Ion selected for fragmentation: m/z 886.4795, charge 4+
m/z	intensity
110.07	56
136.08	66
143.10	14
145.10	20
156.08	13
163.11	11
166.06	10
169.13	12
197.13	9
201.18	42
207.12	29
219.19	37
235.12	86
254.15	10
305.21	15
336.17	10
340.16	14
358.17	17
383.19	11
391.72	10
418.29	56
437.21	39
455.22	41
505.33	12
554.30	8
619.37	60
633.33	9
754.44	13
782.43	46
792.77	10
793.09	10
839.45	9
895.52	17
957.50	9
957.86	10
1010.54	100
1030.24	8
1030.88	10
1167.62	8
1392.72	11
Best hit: (itraq8)-LSNYLDPVGELHWDK(itraq8)PIVQGFAPHTT (prob. 0.90)
Formula: C150[13C]14H248N40[15N]2O45
Calculated mass: 3541.8819 Da
Precursor error: +2.0 ppm
Share of listed intensity explained: 76%
Backbone bonds with an ion: 10 of 25
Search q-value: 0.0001
Observed mass: 3541.889 Da
Termini: one end was not made by the enzyme
Labelled peaks: 358.17 -> y3, 455.22 -> y4, 1167.62 -> y11, 418.29 -> b1, 505.33 -> b2, 619.37 -> b3, 782.43 -> b4, 895.52 -> b5, 1010.54 -> b6, 1392.72 -> b10, 792.77 -> b15^3+, 340.16 -> y3-H2O, 437.21 -> y4-H2O, 754.44 -> a4, 169.13 -> internal PV-CO, 197.13 -> internal PV, 207.12 -> internal PH-CO, 235.12 -> internal PH, 254.15 -> internal PVG, 336.17 -> internal PHT, 383.19 -> internal PVGE, 633.33 -> internal PVGELH, 110.07 -> Imm-H, 136.08 -> Imm-Y

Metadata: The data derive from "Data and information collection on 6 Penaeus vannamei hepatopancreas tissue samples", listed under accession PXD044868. Derived from Penaeus vannamei. Experimental condition: material: hepatopancreas; treatment: white spot syndrome virus infection; time: 12 h post infection. The peptides come from proteins digested with trypsin. The mass spectrometer used for acquisition was Q Exactive HF.